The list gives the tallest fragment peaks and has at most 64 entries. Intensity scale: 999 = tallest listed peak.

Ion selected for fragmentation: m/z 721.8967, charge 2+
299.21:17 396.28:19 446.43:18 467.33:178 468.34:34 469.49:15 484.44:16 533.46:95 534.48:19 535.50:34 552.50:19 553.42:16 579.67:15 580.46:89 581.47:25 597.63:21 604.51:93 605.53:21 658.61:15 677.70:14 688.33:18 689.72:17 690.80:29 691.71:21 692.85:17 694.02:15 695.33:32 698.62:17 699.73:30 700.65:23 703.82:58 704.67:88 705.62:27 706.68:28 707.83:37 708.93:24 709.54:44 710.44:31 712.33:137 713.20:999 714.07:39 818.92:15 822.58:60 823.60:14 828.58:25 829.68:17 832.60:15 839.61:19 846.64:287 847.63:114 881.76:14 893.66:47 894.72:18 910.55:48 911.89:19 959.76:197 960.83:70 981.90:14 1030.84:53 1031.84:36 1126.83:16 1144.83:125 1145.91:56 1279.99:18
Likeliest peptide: QGINAIELASEGLK
How sure: 99%
Monoisotopic mass: 1441.7777 Da; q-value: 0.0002; Order not shown by the fragments: Q1-I3, E7-L8, E11-K14
Peak identities:
299.21 17 ?
396.28 19 ?
446.43 18 y4
467.33 178 b5-NH3
468.34 34 b5-NH3 iso1
469.49 15 ?
484.44 16 ?
533.46 95 y5
534.48 19 y5 iso1
535.50 34 ?
552.50 19 ?
553.42 16 ?
579.67 15 ?
580.46 89 b6-NH3
581.47 25 b6-NH3 iso1
597.63 21 b6
604.51 93 y6
605.53 21 y6 iso1
658.61 15 ?
677.70 14 ?
688.33 18 ?
689.72 17 ?
690.80 29 ?
691.71 21 ?
692.85 17 ?
694.02 15 ?
695.33 32 ?
698.62 17 ?
699.73 30 ?
700.65 23 ?
703.82 58 ?
704.67 88 ?
705.62 27 ?
706.68 28 ?
707.83 37 ?
708.93 24 ?
709.54 44 b7-NH3
710.44 31 ?
712.33 137 ?
713.20 999 precursor-H2O²⁺
714.07 39 ?
818.92 15 ?
822.58 60 b8-NH3
823.60 14 b8-NH3 iso1
828.58 25 y8-H2O
829.68 17 ?
832.60 15 ?
839.61 19 b8
846.64 287 y8
847.63 114 y8 iso1
881.76 14 ?
893.66 47 b9-NH3
894.72 18 b9-NH3 iso1
910.55 48 b9
911.89 19 ?
959.76 197 y9
960.83 70 y9 iso1
981.90 14 ?
1030.84 53 y10
1031.84 36 y10 iso1
1126.83 16 ?
1144.83 125 y11
1145.91 56 y11 iso1
1279.99 18 ?

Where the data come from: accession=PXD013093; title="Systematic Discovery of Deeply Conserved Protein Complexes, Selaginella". Species sampled: Selaginella moellendorffii. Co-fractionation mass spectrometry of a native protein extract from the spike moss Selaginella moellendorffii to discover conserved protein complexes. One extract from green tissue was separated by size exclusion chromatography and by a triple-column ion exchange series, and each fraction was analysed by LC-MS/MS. Sample details: run type: fraction series; material: green tissue; extract: native protein extract, size exclusion chromatography; fraction: SEC fraction 12. Proteolysis: trypsin. Instrument = Orbitrap Fusion Lumos. Fragments were measured at unit resolution, so match them within 0.5 m/z.